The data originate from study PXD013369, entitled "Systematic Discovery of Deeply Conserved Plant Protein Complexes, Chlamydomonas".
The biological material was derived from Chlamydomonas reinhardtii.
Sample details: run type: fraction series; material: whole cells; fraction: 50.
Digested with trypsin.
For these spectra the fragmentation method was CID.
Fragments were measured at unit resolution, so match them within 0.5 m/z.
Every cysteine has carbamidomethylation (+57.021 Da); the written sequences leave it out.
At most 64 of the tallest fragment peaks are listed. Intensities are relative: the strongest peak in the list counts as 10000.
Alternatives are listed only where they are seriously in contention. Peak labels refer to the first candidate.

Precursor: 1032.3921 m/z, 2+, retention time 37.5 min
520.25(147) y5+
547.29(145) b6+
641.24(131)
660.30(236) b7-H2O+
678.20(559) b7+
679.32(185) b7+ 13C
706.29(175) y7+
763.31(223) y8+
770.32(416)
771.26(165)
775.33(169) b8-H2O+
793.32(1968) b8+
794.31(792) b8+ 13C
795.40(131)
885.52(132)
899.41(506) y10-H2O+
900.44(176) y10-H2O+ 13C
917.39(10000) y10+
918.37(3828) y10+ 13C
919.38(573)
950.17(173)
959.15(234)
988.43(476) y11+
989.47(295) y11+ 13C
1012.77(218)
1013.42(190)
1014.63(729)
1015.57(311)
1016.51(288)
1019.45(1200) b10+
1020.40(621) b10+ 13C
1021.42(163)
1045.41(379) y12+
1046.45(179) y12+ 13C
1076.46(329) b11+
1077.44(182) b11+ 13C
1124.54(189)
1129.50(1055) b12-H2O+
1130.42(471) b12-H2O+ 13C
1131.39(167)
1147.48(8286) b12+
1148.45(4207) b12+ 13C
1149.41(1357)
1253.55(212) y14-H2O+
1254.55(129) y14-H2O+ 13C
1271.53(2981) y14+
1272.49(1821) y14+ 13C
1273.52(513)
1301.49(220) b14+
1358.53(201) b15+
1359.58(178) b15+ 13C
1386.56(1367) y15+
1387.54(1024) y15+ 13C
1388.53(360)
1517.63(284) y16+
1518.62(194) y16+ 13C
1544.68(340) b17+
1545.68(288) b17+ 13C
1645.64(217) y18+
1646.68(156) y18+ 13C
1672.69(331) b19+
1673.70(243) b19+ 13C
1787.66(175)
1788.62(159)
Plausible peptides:
  MASEGAMDPEGAPGGGEGADEE (confidence 99%)
Mods: none | Calculated monoisotopic mass: 2062.7732 Da | Precursor error: -1.7 ppm | Explained intensity: 87% | Backbone bonds with an ion: 11 of 21 | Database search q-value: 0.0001 | From protein: Uncharacterized protein (CHLRE_12g527850v5, A8J5C3) | Protein's organism: Chlamydomonas reinhardtii | Neutral mass: 2062.770 Da | Order taken from the database: M1-E4, G5-A6, P9-E10, P13-G14, G16-E17, G18-A19, D20-E22